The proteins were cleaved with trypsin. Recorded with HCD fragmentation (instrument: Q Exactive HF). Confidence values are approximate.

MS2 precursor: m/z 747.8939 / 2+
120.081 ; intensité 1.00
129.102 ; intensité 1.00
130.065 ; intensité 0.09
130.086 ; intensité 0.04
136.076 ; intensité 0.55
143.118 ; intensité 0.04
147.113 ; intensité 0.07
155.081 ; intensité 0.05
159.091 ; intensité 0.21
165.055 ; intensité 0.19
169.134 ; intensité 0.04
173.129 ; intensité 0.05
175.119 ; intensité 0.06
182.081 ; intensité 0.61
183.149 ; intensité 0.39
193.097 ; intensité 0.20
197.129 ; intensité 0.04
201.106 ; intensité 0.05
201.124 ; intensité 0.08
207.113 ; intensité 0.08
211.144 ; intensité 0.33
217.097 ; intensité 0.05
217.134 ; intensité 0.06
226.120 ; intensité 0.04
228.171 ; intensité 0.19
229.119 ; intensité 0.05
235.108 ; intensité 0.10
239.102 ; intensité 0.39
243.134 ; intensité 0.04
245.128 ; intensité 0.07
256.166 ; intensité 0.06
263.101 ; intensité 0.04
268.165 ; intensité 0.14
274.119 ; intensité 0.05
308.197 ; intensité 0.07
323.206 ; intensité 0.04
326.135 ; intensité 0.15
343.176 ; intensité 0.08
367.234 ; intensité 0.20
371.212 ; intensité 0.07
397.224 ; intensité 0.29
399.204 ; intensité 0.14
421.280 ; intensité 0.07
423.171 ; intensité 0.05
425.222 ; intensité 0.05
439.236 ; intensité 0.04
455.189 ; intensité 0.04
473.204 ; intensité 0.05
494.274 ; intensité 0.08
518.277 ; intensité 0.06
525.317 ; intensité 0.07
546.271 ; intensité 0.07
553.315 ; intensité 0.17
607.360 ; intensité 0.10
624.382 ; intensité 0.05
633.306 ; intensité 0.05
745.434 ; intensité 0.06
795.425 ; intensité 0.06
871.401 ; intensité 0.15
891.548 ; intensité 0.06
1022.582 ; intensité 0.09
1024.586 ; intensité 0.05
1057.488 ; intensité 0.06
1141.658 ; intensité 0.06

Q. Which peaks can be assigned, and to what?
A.
m/z 182.08: y1
m/z 239.10: y2
m/z 326.14: y3
m/z 473.20: y4
m/z 871.40: y8
m/z 1057.49: y9
m/z 228.17: b2
m/z 624.38: b5
m/z 891.55: b8
m/z 1022.58: b9
m/z 455.19: y4-H2O
m/z 211.14: b2-NH3
m/z 308.20: b3-NH3
m/z 421.28: b4-NH3
m/z 607.36: b5-NH3
m/z 207.11: int. FS-CO
m/z 217.10: int. FS-H2O
m/z 235.11: int. FS
m/z 268.17: int. PIG
m/z 397.22: int. PIW
m/z 399.20: int. PIGM
m/z 423.17: int. GMFS
m/z 494.27: int. PIWP
m/z 525.32: int. KPIW
m/z 546.27: int. PIGMF
m/z 633.31: int. PIGMFS
m/z 120.08: imm. F
m/z 136.08: imm. Y
m/z 159.09: imm. W

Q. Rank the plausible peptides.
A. VKPIWPIGMFSGY, 98%